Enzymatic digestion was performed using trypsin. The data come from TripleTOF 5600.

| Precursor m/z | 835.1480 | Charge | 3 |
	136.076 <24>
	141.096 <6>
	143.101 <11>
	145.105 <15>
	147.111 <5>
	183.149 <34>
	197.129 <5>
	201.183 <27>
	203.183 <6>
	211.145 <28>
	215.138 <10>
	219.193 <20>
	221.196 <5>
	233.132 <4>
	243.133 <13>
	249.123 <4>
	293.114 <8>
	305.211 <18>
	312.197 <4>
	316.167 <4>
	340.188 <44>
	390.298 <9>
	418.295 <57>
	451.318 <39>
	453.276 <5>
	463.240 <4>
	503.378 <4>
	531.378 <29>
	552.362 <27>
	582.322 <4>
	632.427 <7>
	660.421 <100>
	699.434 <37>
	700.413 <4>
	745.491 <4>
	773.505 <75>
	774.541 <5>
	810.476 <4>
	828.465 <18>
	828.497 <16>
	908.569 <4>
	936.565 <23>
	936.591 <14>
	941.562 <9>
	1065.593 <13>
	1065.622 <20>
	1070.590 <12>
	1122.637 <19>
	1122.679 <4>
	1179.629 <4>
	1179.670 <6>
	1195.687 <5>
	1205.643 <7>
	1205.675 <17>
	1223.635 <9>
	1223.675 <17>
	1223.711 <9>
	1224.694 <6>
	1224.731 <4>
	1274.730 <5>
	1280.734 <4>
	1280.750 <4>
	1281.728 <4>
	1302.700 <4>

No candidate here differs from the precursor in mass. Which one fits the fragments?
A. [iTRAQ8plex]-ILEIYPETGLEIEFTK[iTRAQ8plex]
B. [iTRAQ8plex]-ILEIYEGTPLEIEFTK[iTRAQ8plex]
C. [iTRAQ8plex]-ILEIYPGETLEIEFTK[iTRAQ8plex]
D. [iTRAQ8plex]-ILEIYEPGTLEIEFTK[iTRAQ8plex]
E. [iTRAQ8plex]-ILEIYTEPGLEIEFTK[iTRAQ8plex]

The answer is [iTRAQ8plex]-ILEIYEGTPLEIEFTK[iTRAQ8plex], option B. The number of matched b and y ions is 11 for A, 15 for B, 11 for C, 12 for D and 11 for E.

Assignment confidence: confident
Interpreted peaks:
m/z 451.318: y1
m/z 552.362: y2
m/z 699.434: y3
m/z 828.465: y4
m/z 941.562: y5
m/z 1070.590: y6
m/z 1280.734: y8
m/z 418.295: b1
m/z 531.378: b2
m/z 660.421: b3
m/z 773.505: b4
m/z 936.565: b5
m/z 1065.622: b6
m/z 1122.637: b7
m/z 1223.675: b8
m/z 810.476: y4-H2O
m/z 1205.675: b8-H2O
m/z 1302.700: b9-H2O
m/z 390.298: a1
m/z 503.378: a2
m/z 632.427: a3
m/z 908.569: a5
m/z 1195.687: a8
m/z 183.149: internal PL-CO
m/z 211.145: internal PL
m/z 215.138: internal LE-CO
m/z 243.133: internal LE
m/z 249.123: internal FT
m/z 293.114: internal YE
m/z 340.188: internal PLE
m/z 136.076: Y immonium
m/z 305.211: tag ion
m/z 1281.728: y8 isotope